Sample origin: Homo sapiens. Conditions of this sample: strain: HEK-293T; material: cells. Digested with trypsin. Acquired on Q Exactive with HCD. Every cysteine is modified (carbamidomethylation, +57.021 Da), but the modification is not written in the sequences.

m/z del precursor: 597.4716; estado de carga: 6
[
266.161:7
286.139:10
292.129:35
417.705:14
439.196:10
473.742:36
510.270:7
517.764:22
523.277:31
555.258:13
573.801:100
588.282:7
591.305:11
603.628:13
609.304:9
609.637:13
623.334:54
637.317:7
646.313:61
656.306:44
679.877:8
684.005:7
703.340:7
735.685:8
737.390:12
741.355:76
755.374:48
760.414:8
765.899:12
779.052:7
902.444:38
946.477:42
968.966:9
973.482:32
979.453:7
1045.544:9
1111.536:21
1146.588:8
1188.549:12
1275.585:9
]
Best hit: HKNMSVHLSPCFRDVQIGDIVTVGECRPLSK [0.90]
Formula: C153H251N47O46S3
Theoretical neutral mass: 3578.7908 Da
Backbone bonds with an ion: 13 of 30
Protein match: Small ribosomal subunit protein uS17 (RPS11, P62280)
Position in protein: 106-136
Order taken from the database: H1-K2, N3-H7, L8-S9, P10-V15, G24-E25, C26-K31
Peak identities: 266.161 [b_2+]; 286.139 [internal-IGD]; 417.705 [b_7++]; 473.742 [y_8++]; 517.764 [b_9++]; 523.277 [y_9++]; 573.801 [y_10++]; 603.628 [b_15+++]; 623.334 [y_11++]; 679.877 [y_12++]; 684.005 [b_17+++]; 737.390 [y_13++]; 741.355 [b_19+++]; 760.414 [y_6+]; 765.899 [y_14++]; 779.052 [b_20+++]; 946.477 [y_8+]; 968.966 [b_16++]; 1045.544 [y_9+]; 1111.536 [b_19++]; 1146.588 [y_10+]